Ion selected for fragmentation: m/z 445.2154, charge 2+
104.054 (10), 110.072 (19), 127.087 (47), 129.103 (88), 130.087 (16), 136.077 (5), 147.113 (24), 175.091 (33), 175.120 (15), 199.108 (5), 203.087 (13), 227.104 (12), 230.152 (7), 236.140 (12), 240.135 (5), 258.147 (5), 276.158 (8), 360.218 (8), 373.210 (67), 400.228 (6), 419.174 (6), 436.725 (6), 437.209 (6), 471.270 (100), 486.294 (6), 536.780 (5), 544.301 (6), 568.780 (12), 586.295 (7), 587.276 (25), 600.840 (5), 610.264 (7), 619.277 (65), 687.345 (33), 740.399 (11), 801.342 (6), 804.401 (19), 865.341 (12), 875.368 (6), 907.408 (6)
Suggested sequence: AMTDPAQR (good)
Chemical formula: C35H60N12O13S
Precursor mass error: +4.4 ppm
Intensity explained: 30%
Backbone bonds with an ion: 4 of 7
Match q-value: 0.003
Measured neutral mass: 888.416 Da
Peak assignments:
m/z 175.120: y1
m/z 471.270: y4
m/z 236.140: y4^2
m/z 586.295: y5
m/z 687.345: y6
m/z 203.087: b2
m/z 175.091: a2
m/z 104.054: immonium M

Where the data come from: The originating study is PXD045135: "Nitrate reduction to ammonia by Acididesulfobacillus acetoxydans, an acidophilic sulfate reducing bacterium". The sample comes from Acididesulfobacillus acetoxydans. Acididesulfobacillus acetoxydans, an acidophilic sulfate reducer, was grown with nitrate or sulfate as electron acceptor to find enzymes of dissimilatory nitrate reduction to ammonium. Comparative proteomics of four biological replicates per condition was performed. Cells sonicated, proteins reduced, alkylated, captured by protein aggregation capture, trypsin digested, C8 cleanup; nanoLC EASY-nLC1000 C18 50 min gradient, Orbitrap Exploris 480 DDA, MaxQuant LFQ. The digestion used trypsin. Acquisition details: instrument Orbitrap Exploris 480, fragmentation HCD.